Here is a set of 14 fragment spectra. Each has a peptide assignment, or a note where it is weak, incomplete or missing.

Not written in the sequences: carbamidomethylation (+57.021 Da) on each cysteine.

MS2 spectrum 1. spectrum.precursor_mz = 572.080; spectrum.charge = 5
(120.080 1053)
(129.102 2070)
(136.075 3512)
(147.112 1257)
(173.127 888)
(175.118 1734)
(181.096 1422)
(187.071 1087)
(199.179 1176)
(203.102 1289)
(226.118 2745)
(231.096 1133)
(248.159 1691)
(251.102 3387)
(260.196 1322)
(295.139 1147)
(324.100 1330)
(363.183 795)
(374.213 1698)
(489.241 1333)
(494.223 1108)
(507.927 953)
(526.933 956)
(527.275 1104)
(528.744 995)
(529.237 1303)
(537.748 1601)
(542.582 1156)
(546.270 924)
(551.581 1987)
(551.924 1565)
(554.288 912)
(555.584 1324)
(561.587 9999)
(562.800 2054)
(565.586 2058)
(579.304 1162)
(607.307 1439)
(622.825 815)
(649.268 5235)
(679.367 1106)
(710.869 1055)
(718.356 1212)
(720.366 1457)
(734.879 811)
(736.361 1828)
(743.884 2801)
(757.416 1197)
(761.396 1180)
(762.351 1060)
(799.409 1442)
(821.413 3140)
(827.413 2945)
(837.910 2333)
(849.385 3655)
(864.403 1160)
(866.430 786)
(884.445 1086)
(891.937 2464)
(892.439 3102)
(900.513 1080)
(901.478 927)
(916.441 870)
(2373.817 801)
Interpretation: KRPSPLEFHTASSTGGEPQSLCDAQR (fairly high, 90%)
Monoisotopic mass: 2855.3621 Da
Explained intensity: 28%
Bonds covered: 8 of 25
Protein match: SUMO-activating enzyme subunit uba-2 (uba-2, Q9NAN1)
Order not fixed by the main ion series: K1-G16, P18-Q19, A24-Q25
Peak identities:
175.118	y1
374.213	y3
489.241	y4
649.268	y5
762.351	y6
849.385	y7
537.748	y9++
827.413	b16++
891.937	b17++
528.744	y9-H2O++
529.237	y9-NH3++
710.869	b13-H2O++
761.396	b14-H2O++
120.080	immonium F
892.439	b17++ M+1

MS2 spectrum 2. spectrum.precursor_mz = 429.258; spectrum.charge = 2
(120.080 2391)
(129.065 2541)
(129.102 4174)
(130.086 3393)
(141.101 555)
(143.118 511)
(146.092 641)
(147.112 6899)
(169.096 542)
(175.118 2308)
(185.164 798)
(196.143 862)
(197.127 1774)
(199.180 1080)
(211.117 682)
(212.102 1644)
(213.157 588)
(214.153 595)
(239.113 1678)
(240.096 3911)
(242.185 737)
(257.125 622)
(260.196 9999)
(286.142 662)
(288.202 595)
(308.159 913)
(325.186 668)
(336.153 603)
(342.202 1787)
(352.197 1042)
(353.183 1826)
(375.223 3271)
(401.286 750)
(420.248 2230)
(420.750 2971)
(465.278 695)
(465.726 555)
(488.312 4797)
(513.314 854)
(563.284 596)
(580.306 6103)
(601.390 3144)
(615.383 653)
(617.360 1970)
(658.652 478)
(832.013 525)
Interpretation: QQLLLDK (low, 55%) or QQLLDLK (low, 40%)
Peak identities under the best match:
147.112	y1
375.223	y3
488.312	y4
601.390	y5
257.125	b2
129.102	y1-H2O
130.086	y1-NH3
239.113	b2-H2O
240.096	b2-NH3
352.197	b3-H2O
353.183	b3-NH3
465.278	b4-H2O
420.248	prec-H2O++
342.202	int LLD

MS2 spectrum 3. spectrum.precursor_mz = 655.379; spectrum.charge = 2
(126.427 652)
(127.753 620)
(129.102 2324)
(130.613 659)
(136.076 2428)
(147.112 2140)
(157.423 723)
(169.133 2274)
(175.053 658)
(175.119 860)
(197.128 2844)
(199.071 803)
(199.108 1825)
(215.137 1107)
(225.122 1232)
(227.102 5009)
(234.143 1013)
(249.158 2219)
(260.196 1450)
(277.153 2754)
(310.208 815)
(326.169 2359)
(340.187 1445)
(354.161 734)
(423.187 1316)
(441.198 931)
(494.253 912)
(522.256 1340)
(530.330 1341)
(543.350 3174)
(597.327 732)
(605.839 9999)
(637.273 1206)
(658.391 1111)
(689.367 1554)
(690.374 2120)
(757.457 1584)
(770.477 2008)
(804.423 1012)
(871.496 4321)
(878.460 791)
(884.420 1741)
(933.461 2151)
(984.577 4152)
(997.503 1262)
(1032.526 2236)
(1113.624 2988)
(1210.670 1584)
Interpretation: VPEINVQNGVLK (high, 99%)
Monoisotopic mass: 1308.7402 Da
Explained intensity: 55%
Bonds covered: 9 of 11
Protein match: Splicing factor 3B subunit 1 domain-containing protein (sftb-1, G5EEQ8)
Order not fixed by the main ion series: N8-V10
Peak identities:
147.112	y1
260.196	y2
530.330	y5
658.391	y6
757.457	y7
871.496	y8
984.577	y9
1113.624	y10
1210.670	y11
605.839	y11++
197.128	b2
326.169	b3
129.102	y1-H2O
597.327	y11-NH3++
169.133	a2
199.108	int PE-CO
227.102	int PE
340.187	int PEI

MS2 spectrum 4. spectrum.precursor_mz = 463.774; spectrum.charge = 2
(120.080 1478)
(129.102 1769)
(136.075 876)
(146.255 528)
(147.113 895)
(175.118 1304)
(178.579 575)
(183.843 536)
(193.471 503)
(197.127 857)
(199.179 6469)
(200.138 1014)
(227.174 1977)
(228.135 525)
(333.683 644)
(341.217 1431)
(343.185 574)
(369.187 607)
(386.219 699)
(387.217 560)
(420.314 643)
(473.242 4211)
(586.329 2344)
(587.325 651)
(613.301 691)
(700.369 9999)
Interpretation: LINISPNR (high, 99%)
Monoisotopic mass: 925.5345 Da
Explained intensity: 72%
Bonds covered: 5 of 7
Protein match: Probable ATP-dependent RNA helicase spindle-E (ythc-2, Q20644)
Order not fixed by the main ion series: P6-N7
Peak identities:
175.118	y1
386.219	y3
473.242	y4
586.329	y5
700.369	y6
227.174	b2
341.217	b3
369.187	y3-NH3
199.179	a2
200.138	int IN-CO
228.135	int IN

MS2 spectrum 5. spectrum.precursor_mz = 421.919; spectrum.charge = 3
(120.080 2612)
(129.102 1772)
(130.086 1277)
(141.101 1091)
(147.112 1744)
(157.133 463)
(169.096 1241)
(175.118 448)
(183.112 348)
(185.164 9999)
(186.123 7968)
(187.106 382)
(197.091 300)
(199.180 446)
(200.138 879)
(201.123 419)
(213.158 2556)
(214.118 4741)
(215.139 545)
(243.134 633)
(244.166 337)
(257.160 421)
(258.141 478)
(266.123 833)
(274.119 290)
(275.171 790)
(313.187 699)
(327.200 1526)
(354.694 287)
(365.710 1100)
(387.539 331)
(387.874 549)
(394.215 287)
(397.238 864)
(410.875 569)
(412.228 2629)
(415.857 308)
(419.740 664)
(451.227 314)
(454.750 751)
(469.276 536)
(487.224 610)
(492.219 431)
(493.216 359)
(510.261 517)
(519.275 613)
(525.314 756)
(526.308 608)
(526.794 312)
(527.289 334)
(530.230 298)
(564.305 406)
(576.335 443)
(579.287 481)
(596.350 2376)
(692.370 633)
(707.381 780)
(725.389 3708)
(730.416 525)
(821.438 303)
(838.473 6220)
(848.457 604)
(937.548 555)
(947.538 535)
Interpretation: LVNVLEAIHQK (high, 99%)
Monoisotopic mass: 1262.7347 Da
Explained intensity: 72%
Bonds covered: 9 of 10
Protein match: non-specific serine/threonine protein kinase (CELE_E02H4.6, G5EFL7)
Order not fixed by the main ion series: L1-V2
Peak identities:
147.112	y1
275.171	y2
412.228	y3
525.314	y4
596.350	y5
725.389	y6
838.473	y7
419.740	y7++
937.548	y8
469.276	y8++
313.187	y8+++
213.158	b2
327.200	b3
129.102	y1-H2O
130.086	y1-NH3
257.160	y2-H2O
258.141	y2-NH3
394.215	y3-H2O
707.381	y6-H2O
821.438	y7-NH3
185.164	a2
186.123	int VN-CO
214.118	int VN
215.139	int LE-CO
243.134	int LE
266.123	int HQ
451.227	int EAIH

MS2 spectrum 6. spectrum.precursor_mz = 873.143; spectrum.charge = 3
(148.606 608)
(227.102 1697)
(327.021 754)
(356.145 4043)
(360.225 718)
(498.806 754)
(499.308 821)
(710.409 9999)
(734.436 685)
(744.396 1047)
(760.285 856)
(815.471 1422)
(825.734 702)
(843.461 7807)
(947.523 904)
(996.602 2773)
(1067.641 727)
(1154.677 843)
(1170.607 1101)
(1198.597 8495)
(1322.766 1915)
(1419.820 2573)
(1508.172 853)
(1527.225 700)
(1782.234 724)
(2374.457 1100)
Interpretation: RQTVASTVPEEPPASAPLAEIINVK (fairly high, 90%)
Monoisotopic mass: 2616.4123 Da
Explained intensity: 86%
Bonds covered: 8 of 24
Protein match: UBX domain-containing protein 3 (ubxn-3, H2L056)
Order not fixed by the main ion series: R1-T7, P9-E11, P13-A14, P17-I22, N23-K25
Peak identities:
360.225	y3
996.602	y9
498.806	y9++
1067.641	y10
1154.677	y11
1322.766	y13
1419.820	y14
710.409	y14++
744.396	b7
843.461	b8
1198.597	b11
815.471	a8
1170.607	a11
227.102	int PE
356.145	int PEE
499.308	y9++ M+1

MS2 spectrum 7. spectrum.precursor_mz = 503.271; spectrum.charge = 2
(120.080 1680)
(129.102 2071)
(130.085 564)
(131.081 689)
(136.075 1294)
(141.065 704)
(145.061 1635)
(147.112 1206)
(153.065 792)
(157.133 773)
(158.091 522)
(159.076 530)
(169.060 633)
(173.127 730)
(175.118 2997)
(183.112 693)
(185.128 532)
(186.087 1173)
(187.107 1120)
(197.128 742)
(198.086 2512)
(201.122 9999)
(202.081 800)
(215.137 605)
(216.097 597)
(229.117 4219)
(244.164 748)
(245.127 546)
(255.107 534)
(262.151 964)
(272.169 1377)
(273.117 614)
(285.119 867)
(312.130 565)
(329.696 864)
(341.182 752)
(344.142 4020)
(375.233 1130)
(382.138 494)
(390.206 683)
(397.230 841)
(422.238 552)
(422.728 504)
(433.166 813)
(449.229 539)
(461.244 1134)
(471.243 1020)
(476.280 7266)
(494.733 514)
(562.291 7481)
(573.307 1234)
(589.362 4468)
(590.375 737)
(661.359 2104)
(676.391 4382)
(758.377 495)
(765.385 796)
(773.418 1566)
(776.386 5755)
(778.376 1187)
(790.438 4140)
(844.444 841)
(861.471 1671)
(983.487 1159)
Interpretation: GSANSITLSR (high, 99%)
Monoisotopic mass: 1004.5251 Da
Explained intensity: 37%
Bonds covered: 8 of 9
Protein match: Rab-like protein 3 (CELE_Y116A8C.10, D0FK02)
Order not fixed by the main ion series: G1-S2
Peak identities:
175.118	y1
262.151	y2
375.233	y3
476.280	y4
589.362	y5
676.391	y6
790.438	y7
861.471	y8
145.061	b2
216.097	b3
158.091	y1-NH3
245.127	y2-NH3
329.696	y6-H2O++
773.418	y7-NH3
844.444	y8-NH3
422.238	y8-H2O++
422.728	y8-NH3++
198.086	b3-H2O
312.130	b4-H2O
255.107	int SAN-H2O
273.117	int SAN

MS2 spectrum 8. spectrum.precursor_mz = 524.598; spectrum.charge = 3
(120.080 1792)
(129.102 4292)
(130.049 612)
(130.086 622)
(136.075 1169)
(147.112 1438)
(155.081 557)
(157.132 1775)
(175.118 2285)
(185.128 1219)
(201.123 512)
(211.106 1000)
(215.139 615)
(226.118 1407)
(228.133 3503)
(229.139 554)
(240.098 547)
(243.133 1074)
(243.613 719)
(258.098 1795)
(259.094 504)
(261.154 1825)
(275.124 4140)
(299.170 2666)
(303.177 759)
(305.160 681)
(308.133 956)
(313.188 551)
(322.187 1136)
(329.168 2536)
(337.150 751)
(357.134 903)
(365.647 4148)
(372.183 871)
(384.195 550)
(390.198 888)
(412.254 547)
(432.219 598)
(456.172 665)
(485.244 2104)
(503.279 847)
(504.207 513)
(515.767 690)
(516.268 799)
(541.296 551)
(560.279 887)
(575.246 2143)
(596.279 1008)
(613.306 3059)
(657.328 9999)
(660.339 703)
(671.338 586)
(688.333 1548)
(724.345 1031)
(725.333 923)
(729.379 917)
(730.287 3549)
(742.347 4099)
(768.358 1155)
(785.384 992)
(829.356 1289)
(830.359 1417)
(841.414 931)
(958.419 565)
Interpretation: ALM(+15.99)DAGIVQPQEQR (high, 99%)
Monoisotopic mass: 1570.7773 Da
Explained intensity: 28%
Bonds covered: 9 of 13
Protein match: ALG-1 INteracting protein (ain-1, Q17740)
Order not fixed by the main ion series: A1-L2, M3-G6
Peak identities:
175.118	y1
303.177	y2
432.219	y3
560.279	y4
657.328	y5
329.168	y5++
785.384	y6
185.128	b2
575.246	b6
688.333	b7
768.358	y6-NH3
384.195	y6-H2O++
157.132	a2
660.339	a7

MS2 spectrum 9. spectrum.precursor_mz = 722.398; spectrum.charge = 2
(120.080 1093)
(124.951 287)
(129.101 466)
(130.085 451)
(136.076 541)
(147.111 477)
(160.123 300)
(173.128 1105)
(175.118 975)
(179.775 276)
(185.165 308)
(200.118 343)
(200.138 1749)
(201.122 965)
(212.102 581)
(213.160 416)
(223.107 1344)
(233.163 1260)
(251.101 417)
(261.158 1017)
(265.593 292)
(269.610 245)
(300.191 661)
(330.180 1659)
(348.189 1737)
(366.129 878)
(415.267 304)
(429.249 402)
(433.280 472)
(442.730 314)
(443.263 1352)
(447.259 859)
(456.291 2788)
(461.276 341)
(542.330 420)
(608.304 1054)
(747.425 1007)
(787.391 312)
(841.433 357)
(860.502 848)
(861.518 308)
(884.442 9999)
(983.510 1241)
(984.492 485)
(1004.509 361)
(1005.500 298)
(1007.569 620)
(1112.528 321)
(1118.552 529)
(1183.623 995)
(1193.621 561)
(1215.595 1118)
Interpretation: IFSLVPSEDPAIR (high, 99%)
Monoisotopic mass: 1442.7769 Da
Explained intensity: 64%
Bonds covered: 7 of 12
Protein match: BTAF (TBP-associated factor) homolog (btf-1, G5EF07)
Order not fixed by the main ion series: I1-F2, S7-D9, P10-I12
Peak identities:
175.118	y1
456.291	y4
787.391	y7
884.442	y8
442.730	y8++
983.510	y9
1183.623	y11
261.158	b2
348.189	b3
461.276	b4
330.180	b3-H2O
443.263	b4-H2O
542.330	b5-H2O
233.163	a2
433.280	a4
173.128	int SL-CO
185.165	int LV-CO
201.122	int SL
213.160	int LV
300.191	int SLV
447.259	int FSLV
120.080	immonium F

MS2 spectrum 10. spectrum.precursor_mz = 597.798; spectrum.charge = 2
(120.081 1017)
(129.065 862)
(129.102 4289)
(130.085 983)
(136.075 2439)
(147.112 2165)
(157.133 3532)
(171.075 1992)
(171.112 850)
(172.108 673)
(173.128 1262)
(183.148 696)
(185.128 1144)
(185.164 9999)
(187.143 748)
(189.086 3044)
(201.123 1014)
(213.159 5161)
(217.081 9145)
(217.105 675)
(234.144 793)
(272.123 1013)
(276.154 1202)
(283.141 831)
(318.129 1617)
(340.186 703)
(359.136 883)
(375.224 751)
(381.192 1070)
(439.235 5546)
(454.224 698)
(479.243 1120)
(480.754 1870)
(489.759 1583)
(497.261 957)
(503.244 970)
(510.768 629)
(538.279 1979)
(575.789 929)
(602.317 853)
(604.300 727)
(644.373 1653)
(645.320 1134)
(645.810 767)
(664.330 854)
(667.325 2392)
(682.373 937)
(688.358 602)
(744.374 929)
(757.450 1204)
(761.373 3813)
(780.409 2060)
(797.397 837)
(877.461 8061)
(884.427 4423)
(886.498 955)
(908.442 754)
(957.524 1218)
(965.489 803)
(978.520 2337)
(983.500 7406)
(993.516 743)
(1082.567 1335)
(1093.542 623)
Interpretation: TDTPLEYVEK (high, 99%)
Monoisotopic mass: 1193.5816 Da
Explained intensity: 43%
Bonds covered: 9 of 9
Protein match: E3 ubiquitin-protein ligase listerin (Y54E10A.11, Q65XX2)
Order not fixed by the main ion series: none
Peak identities:
147.112	y1
276.154	y2
375.224	y3
538.279	y4
667.325	y5
780.409	y6
877.461	y7
439.235	y7++
978.520	y8
489.759	y8++
1093.542	y9
217.081	b2
318.129	b3
129.102	y1-H2O
130.085	y1-NH3
480.754	y8-H2O++
189.086	a2
340.186	int PLE
602.317	int PLEYV
136.075	immonium Y

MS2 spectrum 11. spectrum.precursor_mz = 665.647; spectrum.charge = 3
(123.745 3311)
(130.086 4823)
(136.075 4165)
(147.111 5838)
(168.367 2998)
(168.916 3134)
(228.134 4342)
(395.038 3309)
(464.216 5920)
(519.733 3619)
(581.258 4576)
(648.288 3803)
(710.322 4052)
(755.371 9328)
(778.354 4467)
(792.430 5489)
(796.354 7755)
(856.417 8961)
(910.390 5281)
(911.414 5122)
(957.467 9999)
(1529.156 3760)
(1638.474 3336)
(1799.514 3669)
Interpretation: VQEHSGSANQTTYM(+15.99)NAIK (fairly high, 90%)
Monoisotopic mass: 1993.9164 Da
Explained intensity: 60%
Bonds covered: 8 of 17
Protein match: Nucleoporin p58/p45 (npp-4, Q9XWK3)
Order not fixed by the main ion series: V1-Q2, E3-S5, G6-A8, Y13-I17
Peak identities:
147.111	y1
755.371	y6
856.417	y7
957.467	y8
228.134	b2
581.258	b5
796.354	b8
910.390	b9
519.733	b10++
130.086	y1-NH3
778.354	b8-H2O
136.075	immonium Y

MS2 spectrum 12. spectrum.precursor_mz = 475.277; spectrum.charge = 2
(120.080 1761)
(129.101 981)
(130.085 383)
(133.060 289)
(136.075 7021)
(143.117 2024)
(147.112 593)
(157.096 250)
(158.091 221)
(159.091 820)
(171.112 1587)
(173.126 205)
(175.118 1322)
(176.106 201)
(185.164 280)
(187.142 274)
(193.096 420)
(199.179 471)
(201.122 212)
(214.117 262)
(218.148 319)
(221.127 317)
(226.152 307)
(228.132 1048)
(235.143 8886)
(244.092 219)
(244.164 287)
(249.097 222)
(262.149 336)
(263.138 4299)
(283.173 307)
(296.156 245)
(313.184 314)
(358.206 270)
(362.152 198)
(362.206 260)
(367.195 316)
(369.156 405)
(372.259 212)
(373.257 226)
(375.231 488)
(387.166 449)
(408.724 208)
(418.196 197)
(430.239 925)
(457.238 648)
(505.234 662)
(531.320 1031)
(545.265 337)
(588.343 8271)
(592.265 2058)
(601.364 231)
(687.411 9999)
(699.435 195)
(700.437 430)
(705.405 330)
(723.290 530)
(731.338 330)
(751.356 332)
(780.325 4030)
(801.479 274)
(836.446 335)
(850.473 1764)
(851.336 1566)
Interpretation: VYVGGVISR (high, 99%)
Monoisotopic mass: 948.5393 Da
Explained intensity: 63%
Bonds covered: 7 of 8
Protein match: Laminin subunit alpha lam-3 (lam-3, G5ECE3)
Order not fixed by the main ion series: G5-V6
Peak identities:
175.118	y1
262.149	y2
375.231	y3
531.320	y5
588.343	y6
687.411	y7
850.473	y8
263.138	b2
362.206	b3
158.091	y1-NH3
358.206	y3-NH3
235.143	a2
129.101	int VG-CO
157.096	int VG
173.126	int IS-CO
201.122	int IS
214.117	int VGG
313.184	int VGGV
136.075	immonium Y

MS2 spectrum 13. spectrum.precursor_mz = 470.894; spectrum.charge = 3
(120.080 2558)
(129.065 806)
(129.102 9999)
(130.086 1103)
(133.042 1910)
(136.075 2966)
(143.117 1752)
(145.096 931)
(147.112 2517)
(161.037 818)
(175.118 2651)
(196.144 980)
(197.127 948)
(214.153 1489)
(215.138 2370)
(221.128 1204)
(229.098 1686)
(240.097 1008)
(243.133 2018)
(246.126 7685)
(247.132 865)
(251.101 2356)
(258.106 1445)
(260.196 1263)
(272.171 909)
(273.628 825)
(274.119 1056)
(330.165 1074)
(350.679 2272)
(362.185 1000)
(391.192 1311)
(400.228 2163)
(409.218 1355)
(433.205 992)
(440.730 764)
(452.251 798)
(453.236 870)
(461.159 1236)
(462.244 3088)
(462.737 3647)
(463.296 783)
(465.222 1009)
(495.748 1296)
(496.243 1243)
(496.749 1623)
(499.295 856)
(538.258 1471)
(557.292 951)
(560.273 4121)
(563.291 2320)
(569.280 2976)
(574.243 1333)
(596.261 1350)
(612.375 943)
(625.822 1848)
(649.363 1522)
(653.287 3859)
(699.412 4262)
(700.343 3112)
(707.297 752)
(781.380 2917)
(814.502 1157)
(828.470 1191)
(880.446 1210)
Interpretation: CIEQVKDEFSR (high, 99%)
Monoisotopic mass: 1409.6609 Da
Explained intensity: 34%
Bonds covered: 8 of 10
Protein match: CRAL-TRIO domain-containing protein (unc-73, O61528)
Order not fixed by the main ion series: E3-Q4, F9-S10
Peak identities:
175.118	y1
409.218	y3
538.258	y4
653.287	y5
781.380	y6
391.192	y6++
880.446	y7
440.730	y7++
569.280	y9++
625.822	y10++
274.119	b2
495.748	y8-H2O++
496.243	y8-NH3++
560.273	y9-H2O++
133.042	a1
246.126	a2
465.222	prec-NH3+++
120.080	immonium F

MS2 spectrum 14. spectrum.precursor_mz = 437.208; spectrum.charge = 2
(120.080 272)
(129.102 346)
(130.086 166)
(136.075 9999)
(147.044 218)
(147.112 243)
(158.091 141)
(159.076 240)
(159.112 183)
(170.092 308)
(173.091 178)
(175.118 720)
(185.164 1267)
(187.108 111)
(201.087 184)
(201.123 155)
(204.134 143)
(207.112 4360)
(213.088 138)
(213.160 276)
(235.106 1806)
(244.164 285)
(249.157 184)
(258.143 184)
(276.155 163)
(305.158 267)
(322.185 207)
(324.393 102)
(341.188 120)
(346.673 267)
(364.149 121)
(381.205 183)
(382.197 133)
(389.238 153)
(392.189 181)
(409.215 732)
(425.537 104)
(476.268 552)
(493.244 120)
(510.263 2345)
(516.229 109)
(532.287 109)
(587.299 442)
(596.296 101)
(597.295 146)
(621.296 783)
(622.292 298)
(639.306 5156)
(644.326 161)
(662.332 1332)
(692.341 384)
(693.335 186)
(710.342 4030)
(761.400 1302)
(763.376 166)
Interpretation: YAETSFR (high, 99%)
Monoisotopic mass: 872.4028 Da
Explained intensity: 75%
Bonds covered: 6 of 6
Protein match: Translocon-associated protein subunit alpha (trap-1, Q95XT5)
Order not fixed by the main ion series: none
Peak identities:
175.118	y1
322.185	y2
409.215	y3
510.263	y4
639.306	y5
710.342	y6
235.106	b2
364.149	b3
158.091	y1-NH3
305.158	y2-NH3
392.189	y3-NH3
621.296	y5-H2O
346.673	y6-H2O++
207.112	a2
173.091	int AE-CO
201.087	int AE
120.080	immonium F
136.075	immonium Y

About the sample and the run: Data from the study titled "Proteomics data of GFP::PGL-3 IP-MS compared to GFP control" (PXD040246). The sample material stems from Caenorhabditis elegans. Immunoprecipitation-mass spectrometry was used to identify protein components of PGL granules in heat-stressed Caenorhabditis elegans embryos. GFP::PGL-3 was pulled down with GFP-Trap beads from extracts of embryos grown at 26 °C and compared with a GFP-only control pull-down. The sample: material: embryos; treatment: heat stress (26 °C); extract: GFP-Trap immunoprecipitation. Protein cleavage by trypsin. Which instrument and fragmentation? Orbitrap Exploris 480 and HCD.